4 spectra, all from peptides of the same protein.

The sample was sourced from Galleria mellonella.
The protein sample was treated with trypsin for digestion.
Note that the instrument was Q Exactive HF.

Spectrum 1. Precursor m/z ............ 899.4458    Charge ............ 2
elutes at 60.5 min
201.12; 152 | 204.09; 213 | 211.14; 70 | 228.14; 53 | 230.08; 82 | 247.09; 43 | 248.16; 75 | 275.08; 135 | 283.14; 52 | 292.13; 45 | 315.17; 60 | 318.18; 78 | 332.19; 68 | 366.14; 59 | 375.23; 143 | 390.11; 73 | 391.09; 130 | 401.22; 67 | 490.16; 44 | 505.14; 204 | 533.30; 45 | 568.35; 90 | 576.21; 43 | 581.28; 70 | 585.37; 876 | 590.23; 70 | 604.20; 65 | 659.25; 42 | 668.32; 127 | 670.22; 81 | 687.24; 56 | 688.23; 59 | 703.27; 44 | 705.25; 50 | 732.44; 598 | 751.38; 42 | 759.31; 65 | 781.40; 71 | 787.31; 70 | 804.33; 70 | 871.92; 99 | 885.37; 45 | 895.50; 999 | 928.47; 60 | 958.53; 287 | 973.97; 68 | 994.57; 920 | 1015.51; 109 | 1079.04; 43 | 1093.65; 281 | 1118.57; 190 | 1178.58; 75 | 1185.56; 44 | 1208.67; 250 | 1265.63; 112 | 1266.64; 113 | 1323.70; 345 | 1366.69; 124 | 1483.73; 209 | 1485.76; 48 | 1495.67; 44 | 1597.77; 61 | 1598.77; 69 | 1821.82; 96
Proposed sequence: SLNC(cam)DDVVYFPISLR, very high, 99%
Matched peaks: 375.23 [y3] | 585.37 [y5] | 732.44 [y6] | 895.50 [y7] | 994.57 [y8] | 1093.65 [y9] | 1208.67 [y10] | 1323.70 [y11] | 1483.73 [y12] | 1597.77 [y13] | 201.12 [b2] | 315.17 [b3] | 590.23 [b5] | 705.25 [b6] | 804.33 [b7] | 568.35 [y5-NH3] | 687.24 [b6-H2O] | 688.23 [b6-NH3] | 787.31 [b7-NH3] | 885.37 [b8-H2O] | 211.14 [PI internal] | 228.14 [LN internal] | 247.09 [NC(cam)-CO internal] | 275.08 [NC(cam) internal] | 390.11 [NC(cam)D internal] | 391.09 [C(cam)DD internal] | 490.16 [C(cam)DDV internal] | 505.14 [NC(cam)DD internal] | 1598.77 [y13 13C]
Another precursor seems to contribute: LGFLTFC(cam)PTNLGTTVR (2+), giving 318.18 [b3] | 533.30 [y5] | 958.53 [y9] | 1265.63 [y11] | 1366.69 [y12]

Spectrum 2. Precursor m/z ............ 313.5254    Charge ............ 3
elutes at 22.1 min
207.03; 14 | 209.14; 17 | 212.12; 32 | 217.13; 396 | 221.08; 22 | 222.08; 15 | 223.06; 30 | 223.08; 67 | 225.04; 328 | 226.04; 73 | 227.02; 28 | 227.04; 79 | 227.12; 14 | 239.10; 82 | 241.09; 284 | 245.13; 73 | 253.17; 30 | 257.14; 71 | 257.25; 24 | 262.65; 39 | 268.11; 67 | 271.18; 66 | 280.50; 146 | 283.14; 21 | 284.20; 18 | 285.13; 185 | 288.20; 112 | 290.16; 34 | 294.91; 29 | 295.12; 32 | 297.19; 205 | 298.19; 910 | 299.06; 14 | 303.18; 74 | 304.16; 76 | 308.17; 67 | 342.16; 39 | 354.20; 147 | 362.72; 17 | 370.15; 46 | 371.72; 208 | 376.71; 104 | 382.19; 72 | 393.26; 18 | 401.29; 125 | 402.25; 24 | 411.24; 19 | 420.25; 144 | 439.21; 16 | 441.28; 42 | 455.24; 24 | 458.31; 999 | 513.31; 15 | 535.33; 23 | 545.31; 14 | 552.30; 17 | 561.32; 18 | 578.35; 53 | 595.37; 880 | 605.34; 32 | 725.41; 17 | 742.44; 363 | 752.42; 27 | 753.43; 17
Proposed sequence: VPFHGLLR, very high, 99%
Matched peaks: 288.20 [y2] | 401.29 [y3] | 458.31 [y4] | 595.37 [y5] | 298.19 [y5^2] | 742.44 [y6] | 371.72 [y6^2] | 420.25 [y7^2] | 280.50 [y7^3] | 271.18 [y2-NH3] | 441.28 [y4-NH3] | 578.35 [y5-NH3] | 725.41 [y6-NH3] | 217.13 [PF-CO internal] | 245.13 [PF internal] | 257.14 [FH-CO internal] | 284.20 [GLL internal] | 285.13 [FH internal] | 308.17 [HGL internal] | 342.16 [FHG internal] | 382.19 [PFH internal] | 439.21 [PFHG internal] | 455.24 [FHGL internal] | 552.30 [PFHGL internal]

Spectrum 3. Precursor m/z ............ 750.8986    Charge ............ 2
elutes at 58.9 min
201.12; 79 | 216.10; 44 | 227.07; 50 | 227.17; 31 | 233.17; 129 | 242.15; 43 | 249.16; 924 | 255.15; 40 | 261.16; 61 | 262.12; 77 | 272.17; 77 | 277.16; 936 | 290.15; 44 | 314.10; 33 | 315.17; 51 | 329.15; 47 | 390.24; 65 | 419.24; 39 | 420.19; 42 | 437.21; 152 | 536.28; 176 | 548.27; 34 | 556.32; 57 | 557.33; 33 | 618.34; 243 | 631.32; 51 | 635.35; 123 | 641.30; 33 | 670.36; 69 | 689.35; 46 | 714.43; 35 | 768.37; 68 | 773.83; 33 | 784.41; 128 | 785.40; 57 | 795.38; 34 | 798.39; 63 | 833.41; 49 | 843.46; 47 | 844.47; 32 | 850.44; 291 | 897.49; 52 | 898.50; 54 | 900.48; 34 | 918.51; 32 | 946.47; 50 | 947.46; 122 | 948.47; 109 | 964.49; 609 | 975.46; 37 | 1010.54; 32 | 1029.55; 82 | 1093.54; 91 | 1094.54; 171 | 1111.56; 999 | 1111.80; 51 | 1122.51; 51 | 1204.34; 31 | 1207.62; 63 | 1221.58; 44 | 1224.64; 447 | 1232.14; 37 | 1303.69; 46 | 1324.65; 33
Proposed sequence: LYIFNTNVVFDR, very high, 99%
Matched peaks: 290.15 [y2] | 437.21 [y3] | 536.28 [y4] | 635.35 [y5] | 850.44 [y7] | 964.49 [y8] | 1111.56 [y9] | 1224.64 [y10] | 277.16 [b2] | 390.24 [b3] | 420.19 [y3-NH3] | 946.47 [y8-H2O] | 947.46 [y8-NH3] | 1093.54 [y9-H2O] | 1094.54 [y9-NH3] | 1207.62 [y10-NH3] | 249.16 [a2] | 216.10 [NT internal] | 233.17 [IF-CO internal] | 261.16 [IF internal] | 262.12 [FN internal] | 315.17 [TNV internal]

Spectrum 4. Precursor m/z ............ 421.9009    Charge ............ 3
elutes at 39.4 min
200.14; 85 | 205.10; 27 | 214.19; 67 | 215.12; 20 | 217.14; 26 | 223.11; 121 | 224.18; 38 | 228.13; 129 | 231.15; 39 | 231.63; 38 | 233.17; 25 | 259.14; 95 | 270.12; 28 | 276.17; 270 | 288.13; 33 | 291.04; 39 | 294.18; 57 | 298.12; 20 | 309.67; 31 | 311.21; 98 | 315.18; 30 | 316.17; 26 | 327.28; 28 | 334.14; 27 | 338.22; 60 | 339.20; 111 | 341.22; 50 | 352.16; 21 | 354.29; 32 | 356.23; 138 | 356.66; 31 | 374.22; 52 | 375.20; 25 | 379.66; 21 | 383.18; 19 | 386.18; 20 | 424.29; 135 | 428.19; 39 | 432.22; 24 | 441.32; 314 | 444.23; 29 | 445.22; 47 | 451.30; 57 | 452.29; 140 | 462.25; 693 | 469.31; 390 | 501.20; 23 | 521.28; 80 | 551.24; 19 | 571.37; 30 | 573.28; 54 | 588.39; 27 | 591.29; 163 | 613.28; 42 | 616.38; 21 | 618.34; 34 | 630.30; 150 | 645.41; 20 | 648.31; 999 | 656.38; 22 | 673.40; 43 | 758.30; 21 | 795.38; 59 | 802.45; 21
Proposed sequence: KINLFGEWTR, very high, 99%
Matched peaks: 276.17 [y2] | 462.25 [y3] | 231.63 [y3^2] | 591.29 [y4] | 648.31 [y5] | 795.38 [y6] | 356.23 [b3] | 469.31 [b4] | 616.38 [b5] | 673.40 [b6] | 802.45 [b7] | 259.14 [y2-NH3] | 444.23 [y3-H2O] | 445.22 [y3-NH3] | 223.11 [y3-NH3^2] | 573.28 [y4-H2O] | 630.30 [y5-H2O] | 224.18 [b2-H2O] | 338.22 [b3-H2O] | 339.20 [b3-NH3] | 451.30 [b4-H2O] | 452.29 [b4-NH3] | 656.38 [b6-NH3] | 214.19 [a2] | 441.32 [a4] | 588.39 [a5] | 645.41 [a6] | 200.14 [IN-CO internal] | 205.10 [FG internal] | 228.13 [IN internal] | 270.12 [WT-H2O internal] | 288.13 [WT internal] | 334.14 [FGE internal] | 341.22 [INL internal] | 375.20 [NLF internal] | 432.22 [NLFG internal]

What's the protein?
Vanin-like protein 2 isoform X1 (LOC113515228, A0ABM3MLP3).

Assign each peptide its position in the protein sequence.
VPFHGLLR (80-87), LYIFNTNVVFDR (140-151), KINLFGEWTR (161-170), SLNCDDVVYFPISLR (425-439).

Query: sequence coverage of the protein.
A total of 45 of 523 residues (9%).